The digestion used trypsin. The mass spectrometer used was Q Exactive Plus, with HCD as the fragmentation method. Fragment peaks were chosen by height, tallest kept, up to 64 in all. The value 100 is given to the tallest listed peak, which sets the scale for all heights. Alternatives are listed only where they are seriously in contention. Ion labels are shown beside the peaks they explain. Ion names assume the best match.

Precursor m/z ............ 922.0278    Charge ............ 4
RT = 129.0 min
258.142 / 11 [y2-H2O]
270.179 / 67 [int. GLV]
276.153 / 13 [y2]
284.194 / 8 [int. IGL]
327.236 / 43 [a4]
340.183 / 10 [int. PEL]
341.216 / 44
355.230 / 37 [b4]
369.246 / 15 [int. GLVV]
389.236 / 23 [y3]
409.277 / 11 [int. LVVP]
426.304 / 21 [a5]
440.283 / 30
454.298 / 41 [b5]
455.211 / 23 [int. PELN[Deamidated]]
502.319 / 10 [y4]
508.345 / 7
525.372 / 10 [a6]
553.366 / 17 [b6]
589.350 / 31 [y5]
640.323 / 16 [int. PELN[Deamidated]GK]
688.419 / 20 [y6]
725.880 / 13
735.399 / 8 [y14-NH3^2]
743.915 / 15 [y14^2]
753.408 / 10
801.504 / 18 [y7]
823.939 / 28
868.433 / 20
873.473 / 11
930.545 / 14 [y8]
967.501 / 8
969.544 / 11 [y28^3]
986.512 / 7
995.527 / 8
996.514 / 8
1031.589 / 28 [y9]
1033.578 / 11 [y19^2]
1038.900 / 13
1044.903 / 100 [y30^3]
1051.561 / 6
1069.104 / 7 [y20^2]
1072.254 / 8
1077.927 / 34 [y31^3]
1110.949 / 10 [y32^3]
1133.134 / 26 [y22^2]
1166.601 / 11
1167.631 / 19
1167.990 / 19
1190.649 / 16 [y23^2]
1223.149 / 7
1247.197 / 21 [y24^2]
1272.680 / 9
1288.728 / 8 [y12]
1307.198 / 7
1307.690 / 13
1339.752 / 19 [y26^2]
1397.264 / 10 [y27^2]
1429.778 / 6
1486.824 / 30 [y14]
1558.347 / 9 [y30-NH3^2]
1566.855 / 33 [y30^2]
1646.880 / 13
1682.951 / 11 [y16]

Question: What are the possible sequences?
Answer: AIGLVVPELN[Deamidated]GKLDGAAQRVPVPTGSLTELVSILEK
Est. probability: 0.90

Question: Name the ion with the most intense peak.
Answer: The identity of the m/z 1044.903 peak is y30^3: the last 30 residues (PELNGKLDGAAQRVPVPTGSLTELVSILEK), charge 3+.

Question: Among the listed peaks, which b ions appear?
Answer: b4, b5 and b6.

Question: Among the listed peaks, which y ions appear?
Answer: y2, y3, y4, y5, y6, y7, y8, y9, y12, y14, y16, y19, y20, y22, y23, y24, y26, y27, y28, y30, y31 and y32.